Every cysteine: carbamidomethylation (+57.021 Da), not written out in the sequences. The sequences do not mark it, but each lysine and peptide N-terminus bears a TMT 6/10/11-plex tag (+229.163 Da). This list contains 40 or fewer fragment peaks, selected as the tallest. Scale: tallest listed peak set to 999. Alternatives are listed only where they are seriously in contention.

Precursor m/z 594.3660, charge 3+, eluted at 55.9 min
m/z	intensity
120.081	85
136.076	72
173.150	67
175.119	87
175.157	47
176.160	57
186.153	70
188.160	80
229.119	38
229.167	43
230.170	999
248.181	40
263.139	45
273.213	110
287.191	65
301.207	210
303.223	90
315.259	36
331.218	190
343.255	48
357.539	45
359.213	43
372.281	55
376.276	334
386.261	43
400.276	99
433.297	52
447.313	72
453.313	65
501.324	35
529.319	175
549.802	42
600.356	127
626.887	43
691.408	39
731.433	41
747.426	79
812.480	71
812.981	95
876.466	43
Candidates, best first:
1) AVEAFETAKK, secure
Modifications: only the fixed ones
Elemental formula: C73[13C]12H140N15[15N]3O22
Precursor mass error: +3.3 ppm
Matched intensity: 61%
Cleavages seen: 7 of 9
Protein: Sorbitol dehydrogenase (Sord, Q64442)
Precursor neutral mass: 1780.076 Da
Order not shown by the fragments: T7-K9
Peak assignments: 120.081 -> imm(F); 230.170 -> whole tag; 273.213 -> a1; 301.207 -> b1; 372.281 -> a2; 376.276 -> y1; 400.276 -> b2; 453.313 -> y4 2+; 501.324 -> a3; 529.319 -> b3; 600.356 -> b4; 626.887 -> y7 2+; 691.408 -> y8 2+; 747.426 -> b5; 876.466 -> b6

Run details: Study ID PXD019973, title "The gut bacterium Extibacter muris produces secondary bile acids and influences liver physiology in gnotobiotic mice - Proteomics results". Taxon: Mus musculus. Recorded for this sample: material: liver. Digestion protease: trypsin. Acquisition was done on Q Exactive HF.